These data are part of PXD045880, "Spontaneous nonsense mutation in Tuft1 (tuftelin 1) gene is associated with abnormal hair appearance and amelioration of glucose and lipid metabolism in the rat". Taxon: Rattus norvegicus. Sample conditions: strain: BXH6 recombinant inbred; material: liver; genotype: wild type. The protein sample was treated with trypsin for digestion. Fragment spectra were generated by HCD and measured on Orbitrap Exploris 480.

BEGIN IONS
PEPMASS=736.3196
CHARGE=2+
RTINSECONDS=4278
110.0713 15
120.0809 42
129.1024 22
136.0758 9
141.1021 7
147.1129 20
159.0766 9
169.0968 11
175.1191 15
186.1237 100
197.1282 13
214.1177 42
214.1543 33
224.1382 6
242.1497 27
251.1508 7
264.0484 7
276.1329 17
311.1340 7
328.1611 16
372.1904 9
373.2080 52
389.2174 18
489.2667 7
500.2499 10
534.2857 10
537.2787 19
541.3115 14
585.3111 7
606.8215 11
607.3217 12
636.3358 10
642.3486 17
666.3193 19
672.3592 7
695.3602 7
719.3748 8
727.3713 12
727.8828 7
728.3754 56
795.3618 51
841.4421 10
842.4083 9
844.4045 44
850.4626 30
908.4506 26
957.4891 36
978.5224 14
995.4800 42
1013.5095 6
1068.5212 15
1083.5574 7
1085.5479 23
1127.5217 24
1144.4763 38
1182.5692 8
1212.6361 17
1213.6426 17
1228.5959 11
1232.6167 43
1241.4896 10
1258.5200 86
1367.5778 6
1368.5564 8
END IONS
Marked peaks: y1 +R (175.1191) | y4 +SFQ (537.2787) | y5 +E (666.3193) | y6 +E (795.3618) | y7 +I (908.4506) | y8 +S (995.4800) | y9 +C[Methylthio] (1144.4763) | y10 +N (1258.5200) | b2 +NV (214.1177) | b3 +N (328.1611) | y10-NH3 (1241.4896) | b3-NH3 (311.1340) | a2 (186.1237) | immonium F (120.0809)
Rank 1: NVNC[Methylthio]SIEESFQR - 0.99
Formula: C59H94N18O22S2 | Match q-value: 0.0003 | From protein: Hydroxymethylglutaryl-CoA lyase, mitochondrial (Hmgcl, P97519) | Order taken from the database: N1-V2, S9-Q11